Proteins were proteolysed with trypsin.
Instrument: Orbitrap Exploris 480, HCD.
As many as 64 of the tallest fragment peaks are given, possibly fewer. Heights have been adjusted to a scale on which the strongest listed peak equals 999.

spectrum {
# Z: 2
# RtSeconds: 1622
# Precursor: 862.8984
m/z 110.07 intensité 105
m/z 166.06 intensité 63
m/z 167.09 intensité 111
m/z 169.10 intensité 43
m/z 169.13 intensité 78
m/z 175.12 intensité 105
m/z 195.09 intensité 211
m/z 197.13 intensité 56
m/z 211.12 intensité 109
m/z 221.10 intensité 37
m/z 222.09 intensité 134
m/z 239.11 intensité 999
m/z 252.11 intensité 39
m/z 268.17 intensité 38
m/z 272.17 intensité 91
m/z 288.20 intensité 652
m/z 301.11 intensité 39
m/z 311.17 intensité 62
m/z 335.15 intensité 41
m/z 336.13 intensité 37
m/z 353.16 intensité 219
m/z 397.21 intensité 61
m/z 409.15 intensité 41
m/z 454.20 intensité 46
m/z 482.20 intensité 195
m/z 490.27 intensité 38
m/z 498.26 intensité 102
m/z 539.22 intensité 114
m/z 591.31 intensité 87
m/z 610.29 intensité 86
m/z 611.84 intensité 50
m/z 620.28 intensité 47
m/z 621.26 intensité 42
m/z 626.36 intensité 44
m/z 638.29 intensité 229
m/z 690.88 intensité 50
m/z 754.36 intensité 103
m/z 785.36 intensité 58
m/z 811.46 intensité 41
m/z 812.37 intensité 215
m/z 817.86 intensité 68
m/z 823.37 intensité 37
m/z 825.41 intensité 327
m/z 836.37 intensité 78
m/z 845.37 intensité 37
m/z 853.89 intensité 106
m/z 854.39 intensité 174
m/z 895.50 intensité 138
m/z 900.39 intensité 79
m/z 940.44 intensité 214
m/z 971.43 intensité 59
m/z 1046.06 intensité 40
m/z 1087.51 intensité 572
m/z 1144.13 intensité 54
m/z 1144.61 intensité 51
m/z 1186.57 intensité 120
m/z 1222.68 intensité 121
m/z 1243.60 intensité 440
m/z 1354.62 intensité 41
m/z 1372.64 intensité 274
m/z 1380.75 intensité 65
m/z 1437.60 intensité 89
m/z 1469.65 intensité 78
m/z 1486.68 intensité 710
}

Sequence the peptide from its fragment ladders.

The precursor sits at m/z 862.8984 with charge 2+, so the neutral mass is 1723.782 Da.

y series, read from the C-terminus, starting from water plus a proton (19.018):
y1 175.12: +156.10 = R
y2 288.20: +113.08 = L/I
y4 490.27: +202.07 = tentatively A + M, or C + V, or D + S, order unknown
y5 591.31: +101.04 = T
y7 825.41: +234.10 = tentatively A + Y, or F + S, or H + P, order unknown
y8 940.44: +115.03 = D
y9 1087.51: +147.07 = F
y10 1186.57: +99.06 = V
y11 1243.60: +57.03 = G
y12 1372.64: +129.04 = E
y13 1486.68: +114.04 = N
Step from the last y ion to MH+: 238.11 = tentatively H + T, order unknown

b ladder, read from the N-terminal end, beginning with a proton (1.007):
b2 239.11: +238.10 = tentatively H + T, order unknown
b3 353.16: +114.05 = N
b4 482.20: +129.04 = E
b5 539.22: +57.02 = G
b6 638.29: +99.07 = V
b7 785.36: +147.07 = F
b8 900.39: +115.03 = D
b9 971.43: +71.04 = A
b(n) 1437.60: +466.17 = an unread stretch
Mass difference, last b ion to MH+ minus H2O: 269.18 = tentatively L/I + R, order unknown

b 971.43 plus y 591.31 differs from the neutral mass plus two protons by 163.06 = Y

These singly charged ions give only part of the sequence: [238.10 Da]NEGVFDAYT[202.07 Da]LR. Leu and Ile weigh the same, so both are written L.

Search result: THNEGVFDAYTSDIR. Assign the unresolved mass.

238.10: TH, 238.107 by calculation
202.07: SD, 202.059 by calculation
The peptide's calculated mass is 1723.780 Da.

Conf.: near certain, 99%
Assignments: 175.12 = y1, 288.20 = y2, 490.27 = y4, 591.31 = y5, 825.41 = y7, 940.44 = y8, 1087.51 = y9, 1186.57 = y10, 1243.60 = y11, 1372.64 = y12, 1486.68 = y13, 812.37 = y14++, 239.11 = b2, 353.16 = b3, 482.20 = b4, 539.22 = b5, 638.29 = b6, 785.36 = b7, 900.39 = b8, 971.43 = b9, 1437.60 = b13, 1354.62 = y12-H2O, 1469.65 = y13-NH3, 221.10 = b2-H2O, 335.15 = b3-H2O, 336.13 = b3-NH3, 620.28 = b6-H2O, 621.26 = b6-NH3, 211.12 = a2, 454.20 = a4, 610.29 = a6, 853.89 = parent-H2O++, 854.39 = parent-NH3++, 252.11 = internal-HN, 301.11 = internal-NEG, 110.07 = imm. H